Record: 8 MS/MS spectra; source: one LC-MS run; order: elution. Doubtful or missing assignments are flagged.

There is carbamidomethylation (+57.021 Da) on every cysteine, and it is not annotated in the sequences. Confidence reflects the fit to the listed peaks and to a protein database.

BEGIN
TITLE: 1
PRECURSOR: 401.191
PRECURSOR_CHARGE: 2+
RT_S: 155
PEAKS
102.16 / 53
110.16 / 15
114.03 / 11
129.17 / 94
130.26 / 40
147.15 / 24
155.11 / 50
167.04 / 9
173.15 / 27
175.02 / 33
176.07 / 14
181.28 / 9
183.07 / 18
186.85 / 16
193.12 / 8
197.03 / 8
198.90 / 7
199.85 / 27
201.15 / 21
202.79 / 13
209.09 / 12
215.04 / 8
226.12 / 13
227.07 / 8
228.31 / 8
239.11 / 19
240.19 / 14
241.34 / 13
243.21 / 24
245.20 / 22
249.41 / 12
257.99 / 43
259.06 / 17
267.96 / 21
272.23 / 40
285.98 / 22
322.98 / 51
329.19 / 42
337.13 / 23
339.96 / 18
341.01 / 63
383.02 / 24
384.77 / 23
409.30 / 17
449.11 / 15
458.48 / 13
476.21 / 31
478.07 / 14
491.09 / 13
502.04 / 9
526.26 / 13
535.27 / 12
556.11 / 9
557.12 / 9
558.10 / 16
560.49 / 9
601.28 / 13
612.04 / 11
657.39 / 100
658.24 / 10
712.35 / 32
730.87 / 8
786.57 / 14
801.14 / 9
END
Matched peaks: nothing assigned
ID: none found

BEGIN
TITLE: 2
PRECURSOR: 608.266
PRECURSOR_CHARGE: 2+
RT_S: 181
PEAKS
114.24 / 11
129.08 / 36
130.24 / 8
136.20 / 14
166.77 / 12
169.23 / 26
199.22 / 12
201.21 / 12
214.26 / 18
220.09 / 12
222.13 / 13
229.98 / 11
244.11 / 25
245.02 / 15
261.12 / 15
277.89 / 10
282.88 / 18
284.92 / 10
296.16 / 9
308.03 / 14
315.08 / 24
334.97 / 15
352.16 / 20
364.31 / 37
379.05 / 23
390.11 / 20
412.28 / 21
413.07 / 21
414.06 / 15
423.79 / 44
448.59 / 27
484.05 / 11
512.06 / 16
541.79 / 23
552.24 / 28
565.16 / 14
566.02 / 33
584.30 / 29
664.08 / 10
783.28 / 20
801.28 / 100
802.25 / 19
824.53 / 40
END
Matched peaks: nothing assigned
ID: no confident match

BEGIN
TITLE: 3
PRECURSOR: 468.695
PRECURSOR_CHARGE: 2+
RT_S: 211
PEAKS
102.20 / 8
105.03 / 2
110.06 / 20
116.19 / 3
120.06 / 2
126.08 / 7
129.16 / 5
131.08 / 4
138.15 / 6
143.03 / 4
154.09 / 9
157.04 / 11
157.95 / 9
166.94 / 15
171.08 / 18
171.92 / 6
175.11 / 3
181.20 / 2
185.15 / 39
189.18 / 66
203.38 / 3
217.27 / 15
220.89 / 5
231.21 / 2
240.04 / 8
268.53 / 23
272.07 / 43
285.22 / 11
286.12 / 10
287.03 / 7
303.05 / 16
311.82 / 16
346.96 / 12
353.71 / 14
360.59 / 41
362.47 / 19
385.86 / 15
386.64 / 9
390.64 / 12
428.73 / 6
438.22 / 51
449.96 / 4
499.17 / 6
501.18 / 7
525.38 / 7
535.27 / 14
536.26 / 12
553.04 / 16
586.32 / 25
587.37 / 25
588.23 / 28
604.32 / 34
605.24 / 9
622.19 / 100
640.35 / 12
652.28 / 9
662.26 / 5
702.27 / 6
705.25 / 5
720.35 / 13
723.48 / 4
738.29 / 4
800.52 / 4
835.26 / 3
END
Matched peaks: nothing assigned
ID: none found

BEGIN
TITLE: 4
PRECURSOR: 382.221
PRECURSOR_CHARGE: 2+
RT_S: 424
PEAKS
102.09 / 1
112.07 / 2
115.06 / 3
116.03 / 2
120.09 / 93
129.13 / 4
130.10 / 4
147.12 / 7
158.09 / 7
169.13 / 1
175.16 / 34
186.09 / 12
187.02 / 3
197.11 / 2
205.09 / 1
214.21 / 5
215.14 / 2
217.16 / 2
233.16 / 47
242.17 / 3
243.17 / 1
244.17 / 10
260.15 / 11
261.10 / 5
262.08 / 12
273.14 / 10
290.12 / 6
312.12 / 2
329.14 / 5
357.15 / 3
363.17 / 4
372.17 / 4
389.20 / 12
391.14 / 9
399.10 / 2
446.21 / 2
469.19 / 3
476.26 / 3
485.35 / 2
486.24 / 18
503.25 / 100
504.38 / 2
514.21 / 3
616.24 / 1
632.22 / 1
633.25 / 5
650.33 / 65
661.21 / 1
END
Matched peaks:
| m/z | ion |
|---|---|
| 147.12 | y1 +K |
| 260.15 | y2 +I |
| 389.20 | y3 +E |
| 503.25 | y5 +GG |
| 650.33 | y6 +F |
| 261.10 | b2 +IF |
| 129.13 | y1-H2O |
| 242.17 | y2-H2O |
| 372.17 | y3-NH3 |
| 485.35 | y5-H2O |
| 633.25 | y6-NH3 |
| 357.15 | b4-H2O |
| 233.16 | a2 |
| 290.12 | a3 |
| 476.26 | a5 |
| 486.24 | b5-H2O or y5-NH3 |
| 120.09 | F immonium |
| 504.38 | y5 M+1 |
ID: IFGGEIK
Confidence in the match: confident, 98%
Also possible: n/a
Modifications: none
Bond coverage: 5 of 6

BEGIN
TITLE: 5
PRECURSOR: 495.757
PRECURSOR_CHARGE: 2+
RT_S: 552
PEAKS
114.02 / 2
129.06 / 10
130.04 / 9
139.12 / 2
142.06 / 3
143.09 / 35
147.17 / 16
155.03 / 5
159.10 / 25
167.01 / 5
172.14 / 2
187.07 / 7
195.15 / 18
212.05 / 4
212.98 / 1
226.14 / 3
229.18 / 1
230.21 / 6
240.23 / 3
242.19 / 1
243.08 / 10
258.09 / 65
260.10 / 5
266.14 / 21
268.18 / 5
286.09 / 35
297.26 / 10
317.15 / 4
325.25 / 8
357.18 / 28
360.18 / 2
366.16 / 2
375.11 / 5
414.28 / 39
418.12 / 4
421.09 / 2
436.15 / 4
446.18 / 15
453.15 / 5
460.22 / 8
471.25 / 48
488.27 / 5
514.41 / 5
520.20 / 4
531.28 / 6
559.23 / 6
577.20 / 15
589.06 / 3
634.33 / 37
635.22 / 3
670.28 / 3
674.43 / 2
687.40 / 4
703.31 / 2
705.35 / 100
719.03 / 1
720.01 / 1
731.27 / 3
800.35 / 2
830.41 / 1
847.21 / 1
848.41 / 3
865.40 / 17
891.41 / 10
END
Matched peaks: nothing assigned
ID: no confident match

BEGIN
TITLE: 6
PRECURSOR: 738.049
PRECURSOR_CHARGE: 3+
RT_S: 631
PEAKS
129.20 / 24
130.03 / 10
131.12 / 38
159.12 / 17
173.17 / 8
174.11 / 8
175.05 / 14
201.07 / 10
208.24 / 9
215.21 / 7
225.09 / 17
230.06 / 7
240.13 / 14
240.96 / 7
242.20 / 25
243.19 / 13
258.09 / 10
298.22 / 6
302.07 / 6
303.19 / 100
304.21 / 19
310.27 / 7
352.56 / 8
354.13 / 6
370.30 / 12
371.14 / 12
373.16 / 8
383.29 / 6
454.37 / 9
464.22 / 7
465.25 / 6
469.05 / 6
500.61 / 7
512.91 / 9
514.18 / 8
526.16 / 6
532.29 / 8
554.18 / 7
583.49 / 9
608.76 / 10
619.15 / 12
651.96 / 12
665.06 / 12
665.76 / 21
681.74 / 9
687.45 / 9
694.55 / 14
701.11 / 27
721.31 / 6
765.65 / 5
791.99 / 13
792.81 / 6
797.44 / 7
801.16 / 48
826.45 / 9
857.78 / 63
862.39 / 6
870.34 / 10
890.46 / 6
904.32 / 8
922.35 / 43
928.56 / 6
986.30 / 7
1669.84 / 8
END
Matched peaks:
| m/z | ion |
|---|---|
| 175.05 | y1 +R |
| 303.19 | y2 +Q |
| 687.45 | y5 +LRD |
| 608.76 | y10++ |
| 665.76 | y11++ +N |
| 701.11 | y12++ +A |
| 801.16 | y14++ +EA |
| 857.78 | y15++ +L |
| 922.35 | y16++ +E |
| 986.30 | y17++ +Q |
| 242.20 | b2 +LQ |
| 370.30 | b3 +Q |
| 870.34 | y7-NH3 |
| 791.99 | y14-H2O++ |
| 225.09 | b2-NH3 |
ID: LQQELEAANQSLAELRDQR
Confidence in the match: confident, 99%
Also possible: n/a
Modifications: none
Bond coverage: 10 of 18

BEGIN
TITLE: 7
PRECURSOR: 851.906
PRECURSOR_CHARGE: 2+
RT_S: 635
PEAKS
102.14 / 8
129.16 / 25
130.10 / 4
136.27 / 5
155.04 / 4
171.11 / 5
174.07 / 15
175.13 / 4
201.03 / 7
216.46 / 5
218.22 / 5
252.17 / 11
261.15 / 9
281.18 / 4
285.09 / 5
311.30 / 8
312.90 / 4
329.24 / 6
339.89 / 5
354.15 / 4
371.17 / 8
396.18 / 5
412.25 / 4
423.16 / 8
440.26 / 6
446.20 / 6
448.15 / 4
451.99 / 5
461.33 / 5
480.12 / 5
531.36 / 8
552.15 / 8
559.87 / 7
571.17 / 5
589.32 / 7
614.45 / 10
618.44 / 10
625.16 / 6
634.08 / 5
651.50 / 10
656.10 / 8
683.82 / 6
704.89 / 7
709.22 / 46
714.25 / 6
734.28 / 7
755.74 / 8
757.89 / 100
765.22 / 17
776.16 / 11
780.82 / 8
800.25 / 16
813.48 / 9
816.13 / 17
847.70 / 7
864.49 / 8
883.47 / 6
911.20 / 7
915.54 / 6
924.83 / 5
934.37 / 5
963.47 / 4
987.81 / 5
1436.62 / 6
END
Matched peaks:
| m/z | ion |
|---|---|
| 371.17 | y3 +PVR |
| 531.36 | y4 +C |
| 618.44 | y5 +S |
| 765.22 | y6 +F |
| 864.49 | y7 +V |
| 963.47 | y8 +V |
| 709.22 | y14++ |
| 757.89 | y15++ +P |
| 440.26 | b5 |
| 171.11 | b2-H2O |
| 423.16 | b5-NH3 |
| 412.25 | a5 |
ID: GMPPGGGGEVVFSCPVR
Confidence in the match: confident, 99%
Also possible: n/a
Modifications: only the fixed ones
Bond coverage: 9 of 16

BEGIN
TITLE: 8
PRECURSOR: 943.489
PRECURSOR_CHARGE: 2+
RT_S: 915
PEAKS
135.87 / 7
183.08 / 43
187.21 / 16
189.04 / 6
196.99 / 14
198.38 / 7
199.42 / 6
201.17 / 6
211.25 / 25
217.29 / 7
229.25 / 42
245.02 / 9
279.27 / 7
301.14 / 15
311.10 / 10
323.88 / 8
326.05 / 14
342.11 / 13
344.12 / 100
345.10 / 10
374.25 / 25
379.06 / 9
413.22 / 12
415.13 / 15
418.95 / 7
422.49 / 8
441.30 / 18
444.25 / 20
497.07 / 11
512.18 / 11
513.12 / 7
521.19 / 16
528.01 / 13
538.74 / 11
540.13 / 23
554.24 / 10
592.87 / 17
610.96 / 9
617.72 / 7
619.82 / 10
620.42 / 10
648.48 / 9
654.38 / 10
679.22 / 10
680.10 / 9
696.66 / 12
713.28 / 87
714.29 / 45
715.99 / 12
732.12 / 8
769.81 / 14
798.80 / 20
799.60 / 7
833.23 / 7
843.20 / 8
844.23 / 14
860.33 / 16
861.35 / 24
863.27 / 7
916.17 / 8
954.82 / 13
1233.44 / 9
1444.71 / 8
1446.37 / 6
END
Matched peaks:
| m/z | ion |
|---|---|
| 713.28 | y6 |
| 860.33 | y7 +F |
| 1233.44 | y10 +PIY |
| 617.72 | y10++ |
| 229.25 | b2 +VE |
| 344.12 | b3 +D |
| 540.13 | b5 +VP |
| 863.27 | b8 +IPI |
| 843.20 | y7-NH3 |
| 326.05 | b3-H2O |
| 201.17 | a2 |
| 415.13 | a4 |
| 512.18 | a5 or y8++ |
| 135.87 | Y immonium |
| 714.29 | y6 M+1 |
ID: VEDVPIPIYFPPESQR
Confidence in the match: likely, 75%
Also possible: n/a

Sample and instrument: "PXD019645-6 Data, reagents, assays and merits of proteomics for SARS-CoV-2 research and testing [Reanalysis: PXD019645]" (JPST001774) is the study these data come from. The data also support Vero E6 genome annotation and spectral libraries for DIA and PRM assays of viral proteins. Cell line lysates digested to peptides, analysed on an Orbitrap Fusion Lumos; includes stable isotope labelled and PRM assays; these runs are reprocessed search results. Enzyme: trypsin. Which instrument? Orbitrap Fusion Lumos. Expect fragment mass errors of up to 0.5 m/z.